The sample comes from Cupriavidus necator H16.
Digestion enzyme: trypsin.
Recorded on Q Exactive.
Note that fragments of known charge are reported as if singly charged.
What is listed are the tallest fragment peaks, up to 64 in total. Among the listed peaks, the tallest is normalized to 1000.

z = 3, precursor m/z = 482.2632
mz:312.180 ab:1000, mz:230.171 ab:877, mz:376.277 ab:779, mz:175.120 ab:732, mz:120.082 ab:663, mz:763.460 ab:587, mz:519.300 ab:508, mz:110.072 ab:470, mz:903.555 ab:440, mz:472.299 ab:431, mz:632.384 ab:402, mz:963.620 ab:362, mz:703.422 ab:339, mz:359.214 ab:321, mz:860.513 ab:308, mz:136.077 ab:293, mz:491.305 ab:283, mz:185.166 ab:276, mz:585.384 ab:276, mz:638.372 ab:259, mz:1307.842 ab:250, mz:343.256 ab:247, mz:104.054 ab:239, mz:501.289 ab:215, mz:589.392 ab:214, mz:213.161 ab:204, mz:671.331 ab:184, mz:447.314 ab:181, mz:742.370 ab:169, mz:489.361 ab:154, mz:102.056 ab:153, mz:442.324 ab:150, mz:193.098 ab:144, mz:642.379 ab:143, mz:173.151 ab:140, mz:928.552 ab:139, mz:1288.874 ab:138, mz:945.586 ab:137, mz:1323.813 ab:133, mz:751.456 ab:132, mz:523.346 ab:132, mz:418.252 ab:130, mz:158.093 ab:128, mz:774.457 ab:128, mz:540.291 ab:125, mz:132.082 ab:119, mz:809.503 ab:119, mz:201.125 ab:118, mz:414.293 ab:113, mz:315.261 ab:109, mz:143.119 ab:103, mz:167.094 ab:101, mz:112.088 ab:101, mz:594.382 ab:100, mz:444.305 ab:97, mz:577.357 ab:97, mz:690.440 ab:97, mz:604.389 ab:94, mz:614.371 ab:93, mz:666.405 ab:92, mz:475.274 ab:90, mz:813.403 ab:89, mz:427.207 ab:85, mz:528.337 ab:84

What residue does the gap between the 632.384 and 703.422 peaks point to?
Observed difference: 71.038. Matching residue: alanine (A). Residue mass: 71.037.

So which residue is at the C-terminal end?
Residue: arginine (R).

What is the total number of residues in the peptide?
11 amino acid residues.

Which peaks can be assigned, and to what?
104.05 Imm-M, 110.07 Imm-H, 112.09 Imm-R-NH3, 158.09 y1-NH3, 175.12 y1, 230.17 whole tag, 312.18 y2, 418.25 b2, 427.21 y3, 491.31 a3, 501.29 b3-H2O, 519.30 b3, 540.29 y4, 604.39 a4, 614.37 b4-H2O, 632.38 b4, 671.33 y5, 703.42 b5, 742.37 y6, 774.46 b6, 813.40 y7

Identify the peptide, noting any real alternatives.
(tmt)-STTLAAMLDHR (0.99)

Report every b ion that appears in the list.
b2, b3, b4, b5 and b6.

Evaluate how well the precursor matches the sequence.
m/z calculated: 482.2642. Resulting error: -2.0 ppm.

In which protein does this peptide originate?
PilT/PilU family type 4a pilus ATPase (pilU, Q0K743), residues 145 to 155.